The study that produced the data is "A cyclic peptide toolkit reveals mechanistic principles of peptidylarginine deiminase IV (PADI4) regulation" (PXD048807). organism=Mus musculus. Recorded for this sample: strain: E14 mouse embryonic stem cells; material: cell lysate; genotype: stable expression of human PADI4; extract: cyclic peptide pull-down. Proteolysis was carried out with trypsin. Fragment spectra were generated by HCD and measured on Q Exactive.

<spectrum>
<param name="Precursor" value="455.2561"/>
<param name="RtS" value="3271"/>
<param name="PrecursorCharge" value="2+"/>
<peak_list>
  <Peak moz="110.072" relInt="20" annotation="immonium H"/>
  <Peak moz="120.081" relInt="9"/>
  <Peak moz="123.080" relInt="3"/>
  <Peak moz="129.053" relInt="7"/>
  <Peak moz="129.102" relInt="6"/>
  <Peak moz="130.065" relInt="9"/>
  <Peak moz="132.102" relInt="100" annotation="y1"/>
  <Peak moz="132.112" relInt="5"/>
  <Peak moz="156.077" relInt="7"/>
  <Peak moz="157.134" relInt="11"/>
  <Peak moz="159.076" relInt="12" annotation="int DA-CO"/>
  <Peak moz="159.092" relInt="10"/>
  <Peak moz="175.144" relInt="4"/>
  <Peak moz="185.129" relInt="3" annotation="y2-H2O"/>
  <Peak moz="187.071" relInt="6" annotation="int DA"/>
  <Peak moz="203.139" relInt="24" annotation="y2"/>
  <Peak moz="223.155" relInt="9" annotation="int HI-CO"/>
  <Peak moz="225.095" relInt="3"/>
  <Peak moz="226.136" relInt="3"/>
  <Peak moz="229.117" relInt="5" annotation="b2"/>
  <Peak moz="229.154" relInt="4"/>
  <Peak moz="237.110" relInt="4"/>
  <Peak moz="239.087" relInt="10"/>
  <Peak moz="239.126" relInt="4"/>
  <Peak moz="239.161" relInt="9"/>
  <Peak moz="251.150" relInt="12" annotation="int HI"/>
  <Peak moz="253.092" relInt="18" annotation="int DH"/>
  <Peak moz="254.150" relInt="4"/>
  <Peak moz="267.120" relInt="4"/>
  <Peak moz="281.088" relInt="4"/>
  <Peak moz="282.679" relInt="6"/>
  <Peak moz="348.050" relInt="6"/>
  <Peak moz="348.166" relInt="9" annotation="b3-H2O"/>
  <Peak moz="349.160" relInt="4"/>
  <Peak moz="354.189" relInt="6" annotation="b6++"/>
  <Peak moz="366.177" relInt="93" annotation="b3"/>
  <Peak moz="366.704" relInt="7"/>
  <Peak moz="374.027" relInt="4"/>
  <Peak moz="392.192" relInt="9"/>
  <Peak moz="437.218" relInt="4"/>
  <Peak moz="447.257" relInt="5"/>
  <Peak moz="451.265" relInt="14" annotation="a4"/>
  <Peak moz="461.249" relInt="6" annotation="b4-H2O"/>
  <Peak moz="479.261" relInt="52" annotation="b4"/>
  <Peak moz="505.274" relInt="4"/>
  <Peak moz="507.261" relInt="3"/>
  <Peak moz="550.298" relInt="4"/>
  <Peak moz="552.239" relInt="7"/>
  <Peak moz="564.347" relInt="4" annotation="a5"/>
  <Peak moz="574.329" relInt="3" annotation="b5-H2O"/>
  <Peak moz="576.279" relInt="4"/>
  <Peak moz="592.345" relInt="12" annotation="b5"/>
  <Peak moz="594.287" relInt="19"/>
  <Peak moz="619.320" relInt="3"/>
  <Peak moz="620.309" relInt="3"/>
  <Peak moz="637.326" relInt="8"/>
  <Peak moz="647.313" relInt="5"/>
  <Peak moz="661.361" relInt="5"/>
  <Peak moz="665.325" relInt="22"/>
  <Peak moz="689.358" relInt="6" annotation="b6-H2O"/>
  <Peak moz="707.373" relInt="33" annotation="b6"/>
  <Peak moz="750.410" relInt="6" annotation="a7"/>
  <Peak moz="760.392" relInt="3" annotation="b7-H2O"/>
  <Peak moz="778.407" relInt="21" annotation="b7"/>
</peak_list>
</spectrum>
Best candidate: IDHILDAL
ID confidence: 99%
PTMs: none
Molecular formula: C41H68N10O13
Error: +1.0 ppm
Explained intensity: 65%
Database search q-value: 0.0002
Protein: Dolichyl-diphosphooligosaccharide--protein glycosyltransferase subunit 1 (Rpn1, Q91YQ5)
Order not fixed by the main ion series: I1-D2